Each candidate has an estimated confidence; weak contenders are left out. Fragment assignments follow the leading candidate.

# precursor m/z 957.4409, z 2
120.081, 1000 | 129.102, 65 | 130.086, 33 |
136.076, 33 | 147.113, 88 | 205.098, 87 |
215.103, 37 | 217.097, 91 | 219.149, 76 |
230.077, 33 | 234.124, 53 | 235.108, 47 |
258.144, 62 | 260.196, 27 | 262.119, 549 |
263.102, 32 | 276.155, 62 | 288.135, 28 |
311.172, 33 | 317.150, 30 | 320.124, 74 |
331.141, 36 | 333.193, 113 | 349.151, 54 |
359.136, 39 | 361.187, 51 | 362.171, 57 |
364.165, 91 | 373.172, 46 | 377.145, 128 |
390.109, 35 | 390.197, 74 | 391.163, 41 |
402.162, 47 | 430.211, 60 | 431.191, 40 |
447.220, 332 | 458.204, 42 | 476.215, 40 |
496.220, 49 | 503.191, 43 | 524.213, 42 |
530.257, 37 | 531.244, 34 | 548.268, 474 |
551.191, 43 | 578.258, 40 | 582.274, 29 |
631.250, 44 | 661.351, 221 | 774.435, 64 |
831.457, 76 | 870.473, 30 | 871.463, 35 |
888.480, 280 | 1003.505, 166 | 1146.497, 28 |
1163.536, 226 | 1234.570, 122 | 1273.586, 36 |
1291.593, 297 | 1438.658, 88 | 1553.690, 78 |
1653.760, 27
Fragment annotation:
147.113	y1+ +K
276.155	y2+ +E
390.197	y3+ +N
447.220	y4+ +G
548.268	y5+ +T
661.351	y6+ +L
774.435	y7+ +L
831.457	y8+ +G
888.480	y9+ +G
1003.505	y10+ +D
1163.536	y11+ +C(+57.02)
582.274	y11++
1234.570	y12+ +A
1291.593	y13+ +G
1438.658	y14+ +F
1553.690	y15+ +D
262.119	b3+ +GGF
361.187	b4+ +V
476.215	b5+ +D
129.102	y1-H2O+
130.086	y1-NH3+
258.144	y2-H2O+
373.172	y3-NH3+
530.257	y5-H2O+
531.244	y5-NH3+
870.473	y9-H2O+
1273.586	y13-H2O+
458.204	b5-H2O+
234.124	a3+
333.193	a4+
205.098	int GF
215.103	int VD
230.077	int DGG
235.108	int DF-CO
263.102	int DF
320.124	int DFG
362.171	int FVD
390.109	int C(+57.02)DGG
391.163	int DFGA
402.162	int TGNE
120.081	imm. F
Peptide matches:
#1 GGFVDFGAC(+57.02)DGGLLTGNEK (very strong, 99%)
Modified residues: carbamidomethylation on C9 | Elemental formula: C82H124N22O29S | Theoretical neutral mass: 1912.8625 Da | Share of listed intensity explained: 83% | Bond coverage: 16 of 18 | Species: Homo sapiens

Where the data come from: Sample organism: Homo sapiens. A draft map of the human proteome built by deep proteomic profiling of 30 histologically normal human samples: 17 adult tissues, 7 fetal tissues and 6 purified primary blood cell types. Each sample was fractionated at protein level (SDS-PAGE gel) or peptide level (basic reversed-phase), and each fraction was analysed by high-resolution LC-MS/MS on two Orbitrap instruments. Experimental condition: clinical group: histologically normal; time: adult; material: esophagus; extract: basic reversed-phase peptide fractionation; method: basic reversed-phase fractionation, LTQ Orbitrap Velos; fraction: 22. Which fragmentation method? HCD.